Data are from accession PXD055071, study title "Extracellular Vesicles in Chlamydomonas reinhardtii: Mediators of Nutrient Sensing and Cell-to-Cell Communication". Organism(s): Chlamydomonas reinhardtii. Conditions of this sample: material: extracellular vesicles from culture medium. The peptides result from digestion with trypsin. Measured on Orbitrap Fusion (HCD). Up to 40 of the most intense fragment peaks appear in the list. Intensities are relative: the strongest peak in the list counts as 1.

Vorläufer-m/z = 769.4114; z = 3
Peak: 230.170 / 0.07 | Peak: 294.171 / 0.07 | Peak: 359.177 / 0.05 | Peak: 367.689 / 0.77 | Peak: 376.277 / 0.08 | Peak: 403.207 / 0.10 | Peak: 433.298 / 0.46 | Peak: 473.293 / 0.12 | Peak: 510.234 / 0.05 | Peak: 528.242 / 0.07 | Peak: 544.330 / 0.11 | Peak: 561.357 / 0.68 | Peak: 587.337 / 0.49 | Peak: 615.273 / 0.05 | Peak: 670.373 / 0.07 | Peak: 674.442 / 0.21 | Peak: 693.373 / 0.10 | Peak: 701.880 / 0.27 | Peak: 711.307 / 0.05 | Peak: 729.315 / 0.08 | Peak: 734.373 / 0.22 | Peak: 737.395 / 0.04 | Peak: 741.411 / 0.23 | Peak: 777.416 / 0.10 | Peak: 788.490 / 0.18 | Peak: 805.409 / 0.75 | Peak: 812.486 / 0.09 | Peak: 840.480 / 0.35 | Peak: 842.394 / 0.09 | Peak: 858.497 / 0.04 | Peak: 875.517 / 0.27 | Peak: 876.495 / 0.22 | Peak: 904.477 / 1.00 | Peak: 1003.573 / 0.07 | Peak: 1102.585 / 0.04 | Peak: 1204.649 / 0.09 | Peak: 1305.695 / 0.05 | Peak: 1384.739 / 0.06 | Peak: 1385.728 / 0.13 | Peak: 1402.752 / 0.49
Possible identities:
* [+229.1629]-SGVNM[+15.9949]AVPTGGSQSNIQGK[+229.1629], probability 99%
Backbone bonds with an ion: 14 of 18
Protein: Uncharacterized protein (CHLRE_02g077850v5, A0A2K3E0A7)
Taxon: Chlamydomonas reinhardtii
Neutral mass: 2305.212 Da
Order not fixed by the main ion series: S1-V3, G10-S12
Peak annotations: 230.170 = whole tag | 376.277 = y1 | 433.298 = y2 | 473.293 = b3 | 528.242 = int PTGGSQ | 544.330 = y3-NH3 | 561.357 = y3 | 587.337 = b4 | 670.373 = b5-CH4SO | 674.442 = y4 | 701.880 = y12++ | 734.373 = b5 | 741.411 = b6-CH4SO | 777.416 = a6 | 788.490 = y5 | 805.409 = b6 | 840.480 = b7-CH4SO | 858.497 = y6-NH3 | 875.517 = y6 | 904.477 = b7 | 1003.573 = y7 | 1102.585 = b9 | 1204.649 = y10 | 1305.695 = y11 | 1384.739 = y12-H2O | 1385.728 = y12-NH3 | 1402.752 = y12